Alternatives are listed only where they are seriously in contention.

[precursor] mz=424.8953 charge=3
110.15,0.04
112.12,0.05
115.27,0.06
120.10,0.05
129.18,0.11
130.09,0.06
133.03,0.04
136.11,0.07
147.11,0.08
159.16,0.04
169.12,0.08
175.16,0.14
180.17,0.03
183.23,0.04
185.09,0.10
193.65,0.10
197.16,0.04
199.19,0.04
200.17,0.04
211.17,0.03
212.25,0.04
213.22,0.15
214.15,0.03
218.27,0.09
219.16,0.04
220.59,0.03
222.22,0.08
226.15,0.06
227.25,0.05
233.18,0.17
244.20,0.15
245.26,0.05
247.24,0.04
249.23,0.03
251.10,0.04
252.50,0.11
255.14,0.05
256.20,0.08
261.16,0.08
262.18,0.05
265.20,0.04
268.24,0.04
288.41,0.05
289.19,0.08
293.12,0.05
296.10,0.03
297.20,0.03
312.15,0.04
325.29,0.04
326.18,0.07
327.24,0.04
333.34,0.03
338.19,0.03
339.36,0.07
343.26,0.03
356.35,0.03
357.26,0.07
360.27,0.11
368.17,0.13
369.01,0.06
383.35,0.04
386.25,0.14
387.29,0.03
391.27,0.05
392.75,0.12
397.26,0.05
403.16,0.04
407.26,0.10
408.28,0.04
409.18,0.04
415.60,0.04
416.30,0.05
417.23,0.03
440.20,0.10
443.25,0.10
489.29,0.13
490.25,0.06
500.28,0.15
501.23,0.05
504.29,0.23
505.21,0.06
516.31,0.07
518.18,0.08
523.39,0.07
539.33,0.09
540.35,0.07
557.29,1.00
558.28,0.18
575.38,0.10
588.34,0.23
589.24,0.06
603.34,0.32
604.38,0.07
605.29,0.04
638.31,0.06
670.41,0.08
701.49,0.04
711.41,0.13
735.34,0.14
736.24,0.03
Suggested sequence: DKIM[Oxidation]VLGGGPNR
P(correct): 99%
Other possibilities: none found
Mods: oxidation on M4
Precursor error: -1.2 ppm
Share of listed intensity explained: 37%
Backbone bonds with an ion: 10 of 11
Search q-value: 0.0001
Measured neutral mass: 1271.664 Da
Fragment matches: 175.16 = y1; 193.65 = y3^2; 226.15 = b2-H2O; 244.20 = b2; 289.19 = y2; 357.26 = b3; 386.25 = y3; 443.25 = y4; 500.28 = y5; 501.23 = y5+i; 504.29 = b4; 505.21 = b4+i; 557.29 = y6; 558.28 = y6+i; 575.38 = a5; 603.34 = b5; 604.38 = b5+i; 670.41 = y7

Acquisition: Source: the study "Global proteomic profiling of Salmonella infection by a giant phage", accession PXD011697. Conditions of this sample: organism: Salmonella enterica serovar Typhimurium; material: cells; medium: M9CA medium with glucose. Proteolysis: trypsin. Instrument used: Orbitrap Fusion Lumos. Fragment tolerance: 0.5 m/z.